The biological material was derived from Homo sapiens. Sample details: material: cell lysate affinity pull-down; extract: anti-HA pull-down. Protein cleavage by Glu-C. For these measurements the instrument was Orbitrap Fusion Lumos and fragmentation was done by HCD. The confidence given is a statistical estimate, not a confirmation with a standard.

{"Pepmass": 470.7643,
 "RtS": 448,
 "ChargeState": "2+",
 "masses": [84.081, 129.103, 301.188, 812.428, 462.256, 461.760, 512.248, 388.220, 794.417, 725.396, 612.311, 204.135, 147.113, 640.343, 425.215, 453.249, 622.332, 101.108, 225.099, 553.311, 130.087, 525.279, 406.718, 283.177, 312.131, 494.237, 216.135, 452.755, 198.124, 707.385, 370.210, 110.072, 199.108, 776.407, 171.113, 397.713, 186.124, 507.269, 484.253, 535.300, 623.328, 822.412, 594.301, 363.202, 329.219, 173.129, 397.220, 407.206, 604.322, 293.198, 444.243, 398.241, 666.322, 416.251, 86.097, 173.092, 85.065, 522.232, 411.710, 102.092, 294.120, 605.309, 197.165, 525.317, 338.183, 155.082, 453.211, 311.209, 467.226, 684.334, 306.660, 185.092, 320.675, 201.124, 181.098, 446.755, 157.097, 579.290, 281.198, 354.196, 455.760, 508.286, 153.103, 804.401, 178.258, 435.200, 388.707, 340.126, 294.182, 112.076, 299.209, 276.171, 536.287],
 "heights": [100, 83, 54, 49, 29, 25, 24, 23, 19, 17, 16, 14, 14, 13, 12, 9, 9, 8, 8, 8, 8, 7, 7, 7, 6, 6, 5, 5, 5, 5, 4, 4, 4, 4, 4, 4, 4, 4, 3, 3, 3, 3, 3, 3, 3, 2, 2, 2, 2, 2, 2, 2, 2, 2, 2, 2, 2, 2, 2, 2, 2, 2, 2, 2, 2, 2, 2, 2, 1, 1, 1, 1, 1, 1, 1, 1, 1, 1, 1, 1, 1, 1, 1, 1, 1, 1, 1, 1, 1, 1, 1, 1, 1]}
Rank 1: KSLSHSPGK (confident, 99%)
Modifications: none; Chemical formula: C40H69N13O13; Theoretical neutral mass: 939.5138 Da; Precursor error: +0.3 ppm; Share of listed intensity explained: 86%; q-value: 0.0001; Neutral mass: 939.514 Da; Order taken from the database: none
Fragment matches:
84.08	imm(K-NH3)
86.10	imm(L/I)
101.11	a1
110.07	imm(H)
129.10	y1-H2O
130.09	y1-NH3
147.11	y1
155.08	int(PG)
157.10	int(SP-CO)
173.13	int(SL-CO)
185.09	int(SP)
186.12	y2-H2O
198.12	b2-H2O
199.11	b2-NH3
201.12	int(SL)
204.14	y2
216.14	b2
225.10	int(SH)
283.18	y3-H2O
294.12	int(SHS-H2O)
301.19	y3
306.66	y6 2+
311.21	b3-H2O
312.13	int(SHS)
320.68	b6 2+
329.22	b3
338.18	int(LSH)
354.20	y7-H2O 2+
363.20	y7 2+
370.21	y4-H2O
388.22	y4
388.71	b8-H2O 2+
397.71	b8 2+
398.24	b4-H2O
406.72	y8 2+
416.25	b4
425.22	int(SLSH)
461.76	precursor-H2O 2+
462.26	precursor-NH3 2+
507.27	y5-H2O
525.28	y5
525.32	a5
535.30	b5-H2O
536.29	b5-NH3
553.31	b5
594.30	y6-H2O
612.31	y6
622.33	b6-H2O
640.34	b6
707.39	y7-H2O
725.40	y7
776.41	b8-H2O
794.42	b8
812.43	y8